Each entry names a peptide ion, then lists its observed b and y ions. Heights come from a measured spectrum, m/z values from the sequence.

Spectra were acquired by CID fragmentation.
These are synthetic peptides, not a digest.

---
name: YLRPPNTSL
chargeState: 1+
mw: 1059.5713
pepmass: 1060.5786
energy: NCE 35
m_z: [433.256, 531.277, 627.361, 628.330, 741.404, 784.431, 842.452, 929.484]
h: [390, 60, 10, 1000, 80, 40, 50, 140]
ion: ["b3", "y5", "b5", "y6", "b6", "y7", "b7", "b8"]

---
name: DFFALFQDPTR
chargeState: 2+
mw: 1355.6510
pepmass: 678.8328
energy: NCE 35
m_z: [263.103, 373.219, 410.171, 438.732, 481.208, 488.246, 547.785, 594.292, 616.305, 621.319, 741.361, 763.373, 869.419, 876.457, 947.495, 984.446, 1094.563, 1182.547]
h: [70, 220, 160, 10, 290, 390, 200, 540, 450, 40, 320, 1000, 220, 390, 240, 120, 60, 20]
ion: ["b2", "y3", "b3", "y7^2", "b4", "y4", "y9^2", "b5", "y5", "y10^2", "b6", "y6", "b7", "y7", "y8", "b8", "y9", "b10"]

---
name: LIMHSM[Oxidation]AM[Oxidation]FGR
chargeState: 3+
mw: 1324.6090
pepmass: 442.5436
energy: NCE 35
m_z: [175.119, 227.175, 299.144, 365.175, 379.209, 400.693, 416.178, 474.211, 484.707, 526.244, 550.228, 576.256, 597.281, 606.770, 831.349]
h: [10, 60, 10, 20, 60, 20, 10, 20, 30, 30, 1000, 10, 50, 160, 10]
ion: ["y1", "b2", "y5^2", "b6^2", "y3", "b7^2", "y7^2", "b8^2", "y8^2", "y4", "y9^2", "b10^2", "y5", "y10^2", "y7"]

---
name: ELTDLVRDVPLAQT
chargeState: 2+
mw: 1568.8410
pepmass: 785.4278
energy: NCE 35
m_z: [248.124, 319.161, 529.298, 569.809, 626.351, 628.366, 661.869, 664.364, 671.361, 720.906, 725.899, 743.393, 827.462, 899.495, 942.489, 998.563, 1041.557, 1251.694, 1322.731]
h: [30, 20, 700, 20, 40, 20, 90, 20, 60, 30, 380, 20, 30, 40, 20, 30, 1000, 100, 180]
ion: ["y2", "y3", "y5", "b10^2", "b11^2", "y6", "b12^2", "y12^2", "b6", "y13^2", "b13^2", "y7", "b7", "y8", "b8", "y9", "b9", "b11", "b12"]

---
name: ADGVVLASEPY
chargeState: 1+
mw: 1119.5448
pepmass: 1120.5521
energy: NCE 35
m_z: [442.230, 495.209, 555.314, 626.351, 679.330, 713.383, 778.398, 842.425, 939.478]
h: [60, 20, 60, 110, 40, 40, 20, 1000, 30]
ion: ["b5", "y4", "b6", "b7", "y6", "b8", "y7", "b9", "b10"]

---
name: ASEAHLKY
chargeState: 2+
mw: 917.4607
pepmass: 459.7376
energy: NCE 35
m_z: [159.076, 182.081, 280.663, 288.119, 310.176, 316.182, 359.156, 369.201, 380.703, 423.260, 424.219, 496.215, 560.319, 609.299, 631.356, 737.394, 760.399, 847.431]
h: [230, 630, 20, 100, 450, 50, 70, 790, 360, 400, 1000, 340, 470, 800, 530, 980, 490, 90]
ion: ["b2", "y1", "y4^2", "b3", "y2", "y5^2", "b4", "b7^2", "y6^2", "y3", "y7^2", "b5", "y4", "b6", "y5", "b7", "y6", "y7"]

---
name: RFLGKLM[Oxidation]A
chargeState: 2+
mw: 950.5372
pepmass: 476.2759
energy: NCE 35
m_z: [237.090, 304.177, 350.174, 358.234, 398.225, 417.261, 431.752, 602.377, 648.375, 715.461]
h: [444, 333, 333, 222, 222, 222, 889, 1000, 444, 778]
ion: ["y2", "b2", "y3", "b6^2", "y7^2", "b3", "b7^2", "b5", "y6", "b6"]